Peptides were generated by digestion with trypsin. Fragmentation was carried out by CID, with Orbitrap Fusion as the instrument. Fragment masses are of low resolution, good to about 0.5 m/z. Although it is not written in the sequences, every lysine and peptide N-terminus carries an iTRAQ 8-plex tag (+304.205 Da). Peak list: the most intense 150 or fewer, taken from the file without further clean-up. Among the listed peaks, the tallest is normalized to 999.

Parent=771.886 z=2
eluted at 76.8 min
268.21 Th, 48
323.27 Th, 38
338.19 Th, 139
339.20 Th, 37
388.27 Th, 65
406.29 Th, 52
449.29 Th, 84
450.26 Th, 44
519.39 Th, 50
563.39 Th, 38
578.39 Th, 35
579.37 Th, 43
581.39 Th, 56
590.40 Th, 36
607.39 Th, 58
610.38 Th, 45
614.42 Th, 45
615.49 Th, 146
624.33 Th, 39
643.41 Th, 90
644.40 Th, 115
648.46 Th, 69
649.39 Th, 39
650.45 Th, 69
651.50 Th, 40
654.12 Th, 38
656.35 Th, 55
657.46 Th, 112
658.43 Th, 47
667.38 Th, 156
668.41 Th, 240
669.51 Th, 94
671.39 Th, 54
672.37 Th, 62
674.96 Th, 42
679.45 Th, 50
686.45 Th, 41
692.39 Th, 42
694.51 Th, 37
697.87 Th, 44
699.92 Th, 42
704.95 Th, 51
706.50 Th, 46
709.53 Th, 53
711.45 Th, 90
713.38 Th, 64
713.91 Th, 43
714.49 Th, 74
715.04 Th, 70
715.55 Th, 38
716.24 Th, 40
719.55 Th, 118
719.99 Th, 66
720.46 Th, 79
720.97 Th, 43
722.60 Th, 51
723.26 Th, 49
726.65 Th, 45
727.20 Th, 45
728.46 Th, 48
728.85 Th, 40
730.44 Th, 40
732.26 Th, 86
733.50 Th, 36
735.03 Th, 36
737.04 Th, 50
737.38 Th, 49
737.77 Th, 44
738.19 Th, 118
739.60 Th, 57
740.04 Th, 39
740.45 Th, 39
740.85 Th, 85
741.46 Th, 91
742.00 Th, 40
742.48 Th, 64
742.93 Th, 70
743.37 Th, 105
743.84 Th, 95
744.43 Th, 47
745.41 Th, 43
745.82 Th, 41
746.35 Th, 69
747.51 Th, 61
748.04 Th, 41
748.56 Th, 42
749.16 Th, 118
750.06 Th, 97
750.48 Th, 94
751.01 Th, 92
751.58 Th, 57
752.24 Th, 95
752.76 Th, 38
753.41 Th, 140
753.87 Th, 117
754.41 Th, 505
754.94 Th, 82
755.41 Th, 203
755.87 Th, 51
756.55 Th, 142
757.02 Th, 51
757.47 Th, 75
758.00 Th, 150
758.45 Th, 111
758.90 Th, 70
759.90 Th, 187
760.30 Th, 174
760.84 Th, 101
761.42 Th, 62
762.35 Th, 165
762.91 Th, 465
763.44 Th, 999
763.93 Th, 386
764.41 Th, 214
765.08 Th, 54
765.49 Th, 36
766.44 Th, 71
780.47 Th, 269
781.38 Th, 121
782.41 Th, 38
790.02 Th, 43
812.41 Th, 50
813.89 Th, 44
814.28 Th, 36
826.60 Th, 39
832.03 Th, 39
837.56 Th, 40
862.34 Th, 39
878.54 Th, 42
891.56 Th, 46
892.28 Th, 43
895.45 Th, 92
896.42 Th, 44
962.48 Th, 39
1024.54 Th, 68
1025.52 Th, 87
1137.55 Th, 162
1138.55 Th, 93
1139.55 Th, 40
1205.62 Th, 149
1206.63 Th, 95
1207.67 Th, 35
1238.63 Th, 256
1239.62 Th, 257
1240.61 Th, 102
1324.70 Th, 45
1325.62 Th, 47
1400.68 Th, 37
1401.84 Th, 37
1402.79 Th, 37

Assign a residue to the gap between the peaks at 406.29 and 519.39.
Taking the difference yields 113.10, in agreement with leucine or isoleucine (L/I), residue mass 113.08.

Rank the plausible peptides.
TLEDQANEYR
Match probability: 0.99

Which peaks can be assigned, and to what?
338.19  y2
406.29  b1
449.29  y3-H2O
519.39  b2
581.39  y4
648.46  b3
762.35  y6-H2O
762.91  parent-H2O^2
780.47  y6
781.38  y6 iso1
891.56  b5
895.45  y7
896.42  y7 iso1
962.48  b6
1024.54  y8
1137.55  y9
1138.55  y9 iso1
1205.62  b8
1206.63  b8 iso1

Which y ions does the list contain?
y2, y4, y6, y7, y8 and y9.